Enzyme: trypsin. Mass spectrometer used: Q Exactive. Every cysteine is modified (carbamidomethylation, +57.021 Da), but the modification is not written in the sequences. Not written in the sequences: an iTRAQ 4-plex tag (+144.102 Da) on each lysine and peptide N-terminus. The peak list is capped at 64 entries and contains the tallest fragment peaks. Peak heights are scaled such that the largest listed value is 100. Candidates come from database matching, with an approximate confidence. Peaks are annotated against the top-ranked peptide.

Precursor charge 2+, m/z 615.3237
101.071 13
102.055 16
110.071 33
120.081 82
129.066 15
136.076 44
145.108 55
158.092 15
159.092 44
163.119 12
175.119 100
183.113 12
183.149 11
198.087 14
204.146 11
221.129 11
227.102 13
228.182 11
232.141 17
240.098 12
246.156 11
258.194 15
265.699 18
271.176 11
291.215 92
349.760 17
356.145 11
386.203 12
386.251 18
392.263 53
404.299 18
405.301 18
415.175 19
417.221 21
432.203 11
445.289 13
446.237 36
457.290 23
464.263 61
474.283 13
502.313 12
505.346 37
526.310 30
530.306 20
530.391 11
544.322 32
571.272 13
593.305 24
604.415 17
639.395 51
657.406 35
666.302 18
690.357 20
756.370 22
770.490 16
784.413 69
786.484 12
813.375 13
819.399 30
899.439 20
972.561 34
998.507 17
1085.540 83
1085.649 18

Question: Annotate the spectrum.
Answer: 175.119 = y1 +R; 474.283 = y3 +WL; 784.413 = y5 +FY; 899.439 = y6 +D; 998.507 = y7 +V; 232.141 = b1 +S; 446.237 = b3 +VD; 593.305 = b4 +F; 756.370 = b5 +Y; 158.092 = y1-NH3; 271.176 = y2-NH3; 204.146 = a1; 120.081 = imm F; 136.076 = imm Y; 159.092 = imm W; 145.108 = whole tag

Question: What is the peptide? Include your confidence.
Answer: SVDFYWLR - 0.99

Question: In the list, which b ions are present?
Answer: b1, b3, b4 and b5.